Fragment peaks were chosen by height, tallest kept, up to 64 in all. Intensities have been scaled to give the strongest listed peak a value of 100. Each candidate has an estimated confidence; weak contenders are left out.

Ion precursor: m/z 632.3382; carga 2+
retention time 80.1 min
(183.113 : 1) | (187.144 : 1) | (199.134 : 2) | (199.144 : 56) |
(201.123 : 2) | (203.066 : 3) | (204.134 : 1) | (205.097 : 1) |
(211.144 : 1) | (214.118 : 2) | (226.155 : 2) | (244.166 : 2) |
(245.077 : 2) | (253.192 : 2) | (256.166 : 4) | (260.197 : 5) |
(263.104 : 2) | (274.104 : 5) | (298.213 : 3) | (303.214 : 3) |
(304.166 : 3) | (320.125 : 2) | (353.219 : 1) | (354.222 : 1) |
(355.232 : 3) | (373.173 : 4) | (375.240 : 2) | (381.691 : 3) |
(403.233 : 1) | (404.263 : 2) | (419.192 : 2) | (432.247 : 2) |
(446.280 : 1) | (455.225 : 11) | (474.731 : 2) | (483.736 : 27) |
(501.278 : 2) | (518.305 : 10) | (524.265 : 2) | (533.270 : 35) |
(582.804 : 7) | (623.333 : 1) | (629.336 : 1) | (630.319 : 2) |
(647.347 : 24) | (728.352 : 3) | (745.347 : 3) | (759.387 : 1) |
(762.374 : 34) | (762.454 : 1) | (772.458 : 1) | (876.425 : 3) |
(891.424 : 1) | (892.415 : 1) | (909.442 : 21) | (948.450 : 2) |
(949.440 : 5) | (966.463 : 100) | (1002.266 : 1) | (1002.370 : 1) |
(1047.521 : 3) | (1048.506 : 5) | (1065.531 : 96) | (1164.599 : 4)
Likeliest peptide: VVVGFDENTKR, 99%
Formula: C55H90N16O18
Calculated monoisotopic mass: 1262.6619 Da
Matched intensity: 90%
Backbone bonds with an ion: 9 of 10
Peptide ends: one end was not made by the enzyme
Residues whose order the peaks leave open: K10-R11
Fragment annotation:
mz,ion
199.144,b2
205.097,internal GF
245.077,internal DE
256.166,internal VVG
263.104,internal FD
298.213,b3
303.214,y2
304.166,internal VGF
320.125,internal GFD
355.232,b4
381.691,y6^2
403.233,internal VVGF
404.263,y3
419.192,internal VGFD
455.225,y7^2
474.731,y8-18^2
483.736,y8^2
501.278,y4-17
518.305,y4
524.265,y9-18^2
533.270,y9^2
582.804,y10^2
623.333,prec-18^2
629.336,y5-18
630.319,y5-17
647.347,y5
745.347,y6-17
762.374,y6
891.424,y7-18
892.415,y7-17
909.442,y7
948.450,y8-18
949.440,y8-17
966.463,y8
1047.521,y9-18
1048.506,y9-17
1065.531,y9
1164.599,y10

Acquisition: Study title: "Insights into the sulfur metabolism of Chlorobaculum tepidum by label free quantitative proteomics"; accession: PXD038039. This sample is of Chlorobaculum tepidum TLS origin. Sample details: material: whole cell lysate; time: 20 hours post incubation. Proteolytic enzyme: trypsin. Tandem mass spectra were obtained by HCD.